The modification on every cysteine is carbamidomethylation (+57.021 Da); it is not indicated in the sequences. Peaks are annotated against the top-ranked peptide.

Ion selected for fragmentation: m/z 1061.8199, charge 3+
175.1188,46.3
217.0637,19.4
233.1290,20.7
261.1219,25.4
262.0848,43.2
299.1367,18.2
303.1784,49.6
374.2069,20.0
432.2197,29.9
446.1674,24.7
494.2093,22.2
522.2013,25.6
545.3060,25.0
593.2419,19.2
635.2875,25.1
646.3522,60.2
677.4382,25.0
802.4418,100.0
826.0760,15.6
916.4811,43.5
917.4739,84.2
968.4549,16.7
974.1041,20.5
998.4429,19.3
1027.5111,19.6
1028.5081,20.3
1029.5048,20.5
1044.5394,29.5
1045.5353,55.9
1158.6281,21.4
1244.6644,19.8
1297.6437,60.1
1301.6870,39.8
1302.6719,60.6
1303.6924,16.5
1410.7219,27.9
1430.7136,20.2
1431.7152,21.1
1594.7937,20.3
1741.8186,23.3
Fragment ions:
y7	802.4418
y5	646.3522
y2	303.1784
y1	175.1188
y8	916.4811
b2	262.0848
y12	1301.6870
y3	432.2197
y9	1044.5394
b4	522.2013
int. PY	261.1219
b5	635.2875
y4	545.3060
int. PSNM[+15.9949]	446.1674
a4	494.2093
y13 13C	1431.7152
int. PY-CO	233.1290
y9-NH3 13C2	1029.5048
y9-NH3 13C	1028.5081
y13	1430.7136
int. PYL	374.2069
y11	1244.6644
y9-NH3	1027.5111
b8	998.4429
int. PSNM[+15.9949]F	593.2419
int. PSN	299.1367
Peptide: M[+15.9949]NPYLSEFPSNM[+15.9949]FYEGSLQNGVTIEQR (high)
PTMs: oxidation on M1 and oxidation on M12; Formula: C139H207N35O47S2; Theoretical neutral mass: 3182.4325 Da; Bonds covered: 15 of 26; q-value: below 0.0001; From protein: ATP-dependent helicase NAM7 (NAM7, P30771); Location: 640-666; Organism: Saccharomyces cerevisiae; Order not shown by the fragments: M1-N2, P3-Y4, S6-F8, P9-Y14, S17-L18, G21-V22

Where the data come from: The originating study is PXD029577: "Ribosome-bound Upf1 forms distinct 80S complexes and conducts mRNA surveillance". Sample origin: Saccharomyces cerevisiae. Conditions of this sample: method: Orbitrap Fusion Lumos, C-terminal FLAG tag dataset. Proteolysis: trypsin.